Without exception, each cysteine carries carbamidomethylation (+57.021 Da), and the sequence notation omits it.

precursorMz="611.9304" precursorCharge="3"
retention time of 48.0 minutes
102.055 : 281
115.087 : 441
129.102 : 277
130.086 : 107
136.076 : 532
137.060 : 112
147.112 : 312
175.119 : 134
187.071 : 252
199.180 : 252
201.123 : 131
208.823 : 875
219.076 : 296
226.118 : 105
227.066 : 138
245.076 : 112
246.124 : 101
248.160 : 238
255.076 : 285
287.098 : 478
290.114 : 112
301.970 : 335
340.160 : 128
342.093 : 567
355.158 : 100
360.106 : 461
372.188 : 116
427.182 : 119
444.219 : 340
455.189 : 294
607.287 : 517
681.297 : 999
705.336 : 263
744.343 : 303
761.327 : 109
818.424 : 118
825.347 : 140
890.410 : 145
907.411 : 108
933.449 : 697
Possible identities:
  EDDLPGANDYGGHNMTK (prob. 0.90)
Explained intensity: 43%
Cleavages seen: 7 of 16
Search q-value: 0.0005
Source protein: (thale cress) hypothetical protein (At3g62220, A0A384KH06)
Protein positions: 9-25
Measured neutral mass: 1832.769 Da
Stretches of unproven order: E1-D2, P5-D9, G11-M15
What each peak is:
m/z 681.297: y13^2+
m/z 342.093: b3-H2O
m/z 136.076: Y immonium
m/z 360.106: b3
m/z 147.112: y1
m/z 744.343: y7
m/z 455.189: internal-PGAND
m/z 102.055: a1
m/z 129.102: y1-H2O
m/z 248.160: y2
m/z 227.066: b2-H2O
m/z 340.160: internal-PGAN
m/z 245.076: b2
m/z 907.411: y8
m/z 130.086: y1-NH3
m/z 226.118: internal-PGA

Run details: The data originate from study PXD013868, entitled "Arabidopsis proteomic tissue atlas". Sampled organism(s): Arabidopsis thaliana. Tissues homogenized, trypsin digested; full proteome fractionated by hydrophilic strong anion exchange (24 fractions), phosphopeptides IMAC-enriched and basic RP fractionated; native SEC (Superose 6, 80 fractions); DDA on Q Exactive HF. Sample details: strain: Columbia-0; genotype: wild type. Cleavage enzyme: trypsin. Spectra were recorded on Q Exactive HF using HCD fragmentation.